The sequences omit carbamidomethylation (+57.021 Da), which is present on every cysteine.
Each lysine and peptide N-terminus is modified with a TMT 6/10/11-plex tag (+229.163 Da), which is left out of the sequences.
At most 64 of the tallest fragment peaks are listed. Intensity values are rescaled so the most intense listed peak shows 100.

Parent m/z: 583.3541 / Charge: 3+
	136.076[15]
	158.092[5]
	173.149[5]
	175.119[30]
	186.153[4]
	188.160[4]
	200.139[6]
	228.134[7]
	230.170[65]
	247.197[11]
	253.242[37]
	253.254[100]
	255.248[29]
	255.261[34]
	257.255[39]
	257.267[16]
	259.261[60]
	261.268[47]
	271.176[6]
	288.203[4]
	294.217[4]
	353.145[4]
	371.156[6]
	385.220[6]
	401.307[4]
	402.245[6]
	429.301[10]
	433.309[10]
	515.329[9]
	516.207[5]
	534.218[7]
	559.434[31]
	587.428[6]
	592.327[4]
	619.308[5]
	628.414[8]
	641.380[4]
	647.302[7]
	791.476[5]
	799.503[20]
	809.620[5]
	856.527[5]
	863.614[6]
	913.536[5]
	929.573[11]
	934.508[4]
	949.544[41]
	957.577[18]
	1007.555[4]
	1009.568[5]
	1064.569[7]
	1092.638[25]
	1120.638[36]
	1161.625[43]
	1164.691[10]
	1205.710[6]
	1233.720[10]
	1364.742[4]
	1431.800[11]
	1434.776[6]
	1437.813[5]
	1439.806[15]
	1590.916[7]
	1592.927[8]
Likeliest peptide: KPDGTYIINLR - 99%
Modified residues: only the fixed ones
Elemental formula: C74[13C]8H136N18[15N]2O21
Theoretical neutral mass: 1747.0398 Da
Explained intensity: 43%
Backbone bonds with an ion: 10 of 10
Neutral mass: 1747.040 Da
Fragment annotation:
	136.076[15] [Imm-Y]
	158.092[5] [y_1-NH3]
	173.149[5] [unassigned]
	175.119[30] [y_1]
	186.153[4] [unassigned]
	188.160[4] [unassigned]
	200.139[6] [unassigned]
	228.134[7] [unassigned]
	230.170[65] [cleaved tag]
	247.197[11] [unassigned]
	253.242[37] [unassigned]
	253.254[100] [unassigned]
	255.248[29] [unassigned]
	255.261[34] [unassigned]
	257.255[39] [unassigned]
	257.267[16] [unassigned]
	259.261[60] [unassigned]
	261.268[47] [unassigned]
	271.176[6] [y_2-NH3]
	288.203[4] [y_2]
	294.217[4] [b_1²⁺]
	353.145[4] [unassigned]
	371.156[6] [internal PDGT]
	385.220[6] [y_3-NH3]
	401.307[4] [unassigned]
	402.245[6] [y_3]
	429.301[10] [unassigned]
	433.309[10] [unassigned]
	515.329[9] [y_4]
	516.207[5] [unassigned]
	534.218[7] [internal PDGTY]
	559.434[31] [a_1]
	587.428[6] [b_1]
	592.327[4] [unassigned]
	619.308[5] [unassigned]
	628.414[8] [y_5]
	641.380[4] [unassigned]
	647.302[7] [internal PDGTYI]
	791.476[5] [y_6]
	799.503[20] [b_3]
	809.620[5] [unassigned]
	856.527[5] [b_4]
	863.614[6] [unassigned]
	913.536[5] [unassigned]
	929.573[11] [unassigned]
	934.508[4] [unassigned]
	949.544[41] [y_8]
	957.577[18] [b_5]
	1007.555[4] [unassigned]
	1009.568[5] [unassigned]
	1064.569[7] [y_9]
	1092.638[25] [a_6]
	1120.638[36] [b_6]
	1161.625[43] [y_10]
	1164.691[10] [unassigned]
	1205.710[6] [unassigned]
	1233.720[10] [b_7]
	1364.742[4] [unassigned]
	1431.800[11] [unassigned]
	1434.776[6] [unassigned]
	1437.813[5] [unassigned]
	1439.806[15] [unassigned]
	1590.916[7] [unassigned]
	1592.927[8] [unassigned]

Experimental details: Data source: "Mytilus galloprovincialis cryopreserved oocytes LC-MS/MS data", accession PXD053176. Sample species: Mytilus galloprovincialis. Experimental condition: material: oocytes; multiplexed conditions: seawater control, DMSO 1.5 M, ethylene glycol 1.5 M, each cryoprotectant with flash freezing or monitored slow freezing; fraction: 7. The proteins had been digested by trypsin. Which instrument? LTQ Orbitrap Elite.